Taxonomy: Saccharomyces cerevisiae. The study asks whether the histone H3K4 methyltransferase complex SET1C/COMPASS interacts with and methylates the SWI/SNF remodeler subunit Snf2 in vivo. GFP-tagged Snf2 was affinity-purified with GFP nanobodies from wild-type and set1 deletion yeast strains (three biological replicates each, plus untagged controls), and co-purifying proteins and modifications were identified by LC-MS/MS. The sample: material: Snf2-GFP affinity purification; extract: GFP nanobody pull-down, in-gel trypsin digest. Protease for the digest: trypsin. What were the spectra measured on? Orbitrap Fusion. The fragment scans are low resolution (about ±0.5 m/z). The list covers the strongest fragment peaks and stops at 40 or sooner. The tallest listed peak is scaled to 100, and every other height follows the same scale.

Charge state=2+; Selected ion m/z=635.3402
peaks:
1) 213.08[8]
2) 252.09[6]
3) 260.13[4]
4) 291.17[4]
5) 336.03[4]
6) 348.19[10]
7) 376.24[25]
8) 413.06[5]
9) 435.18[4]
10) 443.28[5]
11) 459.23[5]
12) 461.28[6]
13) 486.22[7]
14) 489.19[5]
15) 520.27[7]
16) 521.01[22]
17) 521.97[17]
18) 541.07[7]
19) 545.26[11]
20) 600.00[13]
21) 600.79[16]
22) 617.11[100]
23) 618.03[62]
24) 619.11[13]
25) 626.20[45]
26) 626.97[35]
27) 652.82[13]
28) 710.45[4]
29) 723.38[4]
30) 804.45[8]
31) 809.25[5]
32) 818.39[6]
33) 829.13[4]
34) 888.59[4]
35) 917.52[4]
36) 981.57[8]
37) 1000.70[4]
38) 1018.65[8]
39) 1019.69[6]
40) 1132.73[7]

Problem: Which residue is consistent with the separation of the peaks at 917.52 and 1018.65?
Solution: Between the peaks lies a gap of 101.13, matching threonine (T), for which the residue mass is 101.05.

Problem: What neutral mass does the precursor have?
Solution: Computed: 1268.666 Da. Method: (m/z − 1.00728) × 2.

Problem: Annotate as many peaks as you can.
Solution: 545.26 [y5]; 804.45 [y7]; 917.52 [y8]; 459.23 [y8^2+]; 1018.65 [y9]; 1132.73 [y10]; 252.09 [b2]; 1000.70 [y9-18]; 336.03 [b3-17]; 1019.69 [y9 isotope]

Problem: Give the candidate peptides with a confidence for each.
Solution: HNTLC(+57.02)VASIVR - almost certain, 99%